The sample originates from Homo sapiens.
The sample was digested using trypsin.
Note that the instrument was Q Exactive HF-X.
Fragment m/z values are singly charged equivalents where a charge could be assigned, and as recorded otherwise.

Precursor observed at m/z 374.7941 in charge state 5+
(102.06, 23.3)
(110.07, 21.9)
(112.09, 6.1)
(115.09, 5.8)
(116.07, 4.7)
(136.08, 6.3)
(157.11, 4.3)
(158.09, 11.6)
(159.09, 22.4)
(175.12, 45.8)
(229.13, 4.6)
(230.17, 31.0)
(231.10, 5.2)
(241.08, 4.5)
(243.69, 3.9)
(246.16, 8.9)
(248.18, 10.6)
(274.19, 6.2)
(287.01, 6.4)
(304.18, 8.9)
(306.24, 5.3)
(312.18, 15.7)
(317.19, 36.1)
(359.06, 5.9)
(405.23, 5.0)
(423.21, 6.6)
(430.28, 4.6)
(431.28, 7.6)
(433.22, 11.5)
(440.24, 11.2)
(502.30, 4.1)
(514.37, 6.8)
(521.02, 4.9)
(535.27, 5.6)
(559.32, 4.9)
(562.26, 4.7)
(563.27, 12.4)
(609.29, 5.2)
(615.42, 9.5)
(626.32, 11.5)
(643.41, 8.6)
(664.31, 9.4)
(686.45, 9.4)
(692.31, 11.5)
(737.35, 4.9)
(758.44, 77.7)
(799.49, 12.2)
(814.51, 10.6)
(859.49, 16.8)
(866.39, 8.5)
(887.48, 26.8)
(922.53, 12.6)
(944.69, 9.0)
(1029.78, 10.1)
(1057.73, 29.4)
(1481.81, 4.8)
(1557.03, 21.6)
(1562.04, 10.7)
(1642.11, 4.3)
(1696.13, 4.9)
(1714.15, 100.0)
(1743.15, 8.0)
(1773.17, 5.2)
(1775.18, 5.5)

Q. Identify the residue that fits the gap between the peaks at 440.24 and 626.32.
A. Measured gap 186.08 versus residue mass 186.08: a match to tryptophan (W).

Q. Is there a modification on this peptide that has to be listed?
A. Yes, report a TMT 6/10/11-plex tag on K2.

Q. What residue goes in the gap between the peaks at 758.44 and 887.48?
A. Observed 129.04, residue mass 129.04, matched to glutamate (E).

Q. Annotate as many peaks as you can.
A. 175.12 = y1 +R, 312.18 = y2 +H, 440.24 = y3 +Q, 626.32 = y4 +W, 514.37 = b2 +RK[TMT6plex], 643.41 = b3 +E, 758.44 = b4 +D, 887.48 = b5 +E, 157.11 = y1-H2O, 158.09 = y1-NH3, 423.21 = y3-NH3, 609.29 = y4-NH3, 737.35 = y5-H2O, 866.39 = y6-H2O, 615.42 = a3, 859.49 = a5, 102.06 = imm. E, 110.07 = imm. H, 112.09 = imm. R-NH3, 159.09 = imm. W, 230.17 = tag ion

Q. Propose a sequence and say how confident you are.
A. RK[TMT6plex]EDEVEEWQHR
Confidence in the match: confident
Alternative assignments: none